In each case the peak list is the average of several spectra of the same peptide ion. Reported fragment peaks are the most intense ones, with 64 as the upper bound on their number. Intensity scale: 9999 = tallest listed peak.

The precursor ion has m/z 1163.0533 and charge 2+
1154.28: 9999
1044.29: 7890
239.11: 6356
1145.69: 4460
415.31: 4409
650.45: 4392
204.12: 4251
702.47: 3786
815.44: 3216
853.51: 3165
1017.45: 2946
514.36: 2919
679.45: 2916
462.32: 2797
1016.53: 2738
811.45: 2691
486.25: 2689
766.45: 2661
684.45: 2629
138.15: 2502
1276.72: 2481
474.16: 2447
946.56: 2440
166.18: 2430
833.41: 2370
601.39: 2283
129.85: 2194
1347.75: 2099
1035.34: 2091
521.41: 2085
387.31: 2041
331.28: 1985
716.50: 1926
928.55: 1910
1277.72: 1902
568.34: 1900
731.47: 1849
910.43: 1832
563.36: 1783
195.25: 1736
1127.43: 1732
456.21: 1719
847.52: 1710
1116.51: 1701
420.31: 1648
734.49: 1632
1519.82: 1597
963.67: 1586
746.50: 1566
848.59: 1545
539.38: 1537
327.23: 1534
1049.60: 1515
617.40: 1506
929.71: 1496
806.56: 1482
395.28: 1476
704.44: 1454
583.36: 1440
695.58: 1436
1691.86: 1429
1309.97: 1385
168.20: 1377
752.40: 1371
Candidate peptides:
1. HTPIGQGDTAALFYSSGTTGESK, probability 99%
Chemical formula: C100H153N27O37
Monoisotopic mass: 2324.0921 Da
Residues the ladder does not order: H1-T2, P3-G5, G7-D8, T9-A10, L12-F13, G17-T18, G20-K23
What each peak is:
mz,ion
239.11,b2
420.31,y4
521.41,y5
617.40,b6-NH3
679.45,y7
766.45,y8
806.56,b8
853.51,y9
910.43,y18++
1016.53,y10
1044.29,y21++
1049.60,b11
1145.69,b12-NH3
1154.28,precursor-H2O++
1276.72,y12
1277.72,y12 13C
1347.75,y13
1519.82,y15
1691.86,y17

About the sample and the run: The sample was taken from Zea mays. MS2 fragmentation method: HCD. The fragment scans are low resolution (about ±0.5 m/z).